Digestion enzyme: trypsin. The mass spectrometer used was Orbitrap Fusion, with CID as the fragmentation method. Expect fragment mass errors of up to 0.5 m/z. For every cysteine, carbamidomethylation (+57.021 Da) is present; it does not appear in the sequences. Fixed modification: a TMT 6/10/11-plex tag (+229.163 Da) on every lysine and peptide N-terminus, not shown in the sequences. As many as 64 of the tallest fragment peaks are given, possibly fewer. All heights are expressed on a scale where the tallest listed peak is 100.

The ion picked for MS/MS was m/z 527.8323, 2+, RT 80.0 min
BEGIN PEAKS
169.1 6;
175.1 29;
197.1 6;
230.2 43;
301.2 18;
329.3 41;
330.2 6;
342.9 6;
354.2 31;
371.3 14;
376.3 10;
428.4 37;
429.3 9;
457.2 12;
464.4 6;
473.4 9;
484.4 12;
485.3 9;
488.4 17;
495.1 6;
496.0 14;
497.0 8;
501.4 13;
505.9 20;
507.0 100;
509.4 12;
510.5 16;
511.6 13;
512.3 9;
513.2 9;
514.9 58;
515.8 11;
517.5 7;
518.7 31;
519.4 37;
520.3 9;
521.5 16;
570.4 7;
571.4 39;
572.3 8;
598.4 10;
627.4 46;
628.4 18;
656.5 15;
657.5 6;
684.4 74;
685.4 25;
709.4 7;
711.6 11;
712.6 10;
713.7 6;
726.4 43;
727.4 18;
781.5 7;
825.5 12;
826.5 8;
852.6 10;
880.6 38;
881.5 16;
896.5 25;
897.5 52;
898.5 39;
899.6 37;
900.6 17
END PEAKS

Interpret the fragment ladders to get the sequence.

A neutral mass of 1053.650 Da follows from the precursor at m/z 527.8323 with charge 2+.

We read the y series from the C-terminus, starting from water plus a proton (19.018):
y1 175.1: +156.1 = R
y3 371.3: +196.2 = a gap consistent with P + V
y4 484.4: +113.1 = L/I
y5 598.4: +114.0 = N
y6 726.4: +128.0 = Q
The gap from the last y ion to the whole peptide (MH+) is 328.3, which corresponds to V with the terminal +229.16

Starting from a proton (1.007), the b series reads from the N-terminus:
b1 329.3: +328.3 = V with the terminal +229.16
b2 457.2: +127.9 = Q
b3 571.4: +114.2 = N
b4 684.4: +113.0 = L/I
b5 781.5: +97.1 = P
b6 880.6: +99.1 = V
Remaining mass between the last b ion and MH+ - H2O: 156.0 = R

The peptide assignment is VQNLPVR, for which the calculated mass is 1053.650 Da. These steps cannot tell L from I.

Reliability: 0.99
Peak labels: y1 (175.1), a1 (301.2), b1 (329.3), y3 (371.3), b2 (457.2), y4 (484.4), precursor-H2O^2 (518.7), b3 (571.4), b3 iso1 (572.3), y5 (598.4), a4 (656.5), b4 (684.4), b4 iso1 (685.4), y6-NH3 (709.4), y6 (726.4), y6 iso1 (727.4), b5 (781.5), a6 (852.6), b6 (880.6), b6 iso1 (881.5)